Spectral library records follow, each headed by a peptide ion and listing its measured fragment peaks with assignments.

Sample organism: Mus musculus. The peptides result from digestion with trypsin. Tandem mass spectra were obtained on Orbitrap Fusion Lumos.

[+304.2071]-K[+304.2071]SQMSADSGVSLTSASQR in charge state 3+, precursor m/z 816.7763
173.150	9
175.120	43 y1
230.172	42
305.218	14 intact tag
390.212	10 y3
412.777	9 b2^2+
462.814	11
476.806	23 b3^2+
528.332	14
542.330	19 b4^2+
548.283	19 y5
582.404	22
586.343	10
649.327	24 y6
678.877	26 b7^2+
722.403	10 b8^2+
750.906	32 b9^2+
762.414	21 y7
798.492	11
800.439	11 b10^2+
834.955	15 b11-18^2+
843.951	10 b11^2+
844.460	12 b11^2+ isotope
849.449	42 y8
928.534	10
948.513	10 y9
1005.538	20 y10
1015.563	11
1092.567	100 y11
1138.596	20
1144.611	12
1146.602	20
1147.106	62
1201.644	16
1207.600	21 y12
1278.646	15 y13
1365.676	21 y14
1496.704	17 y15
1711.799	13 y17
1712.819	18
Probability: 99%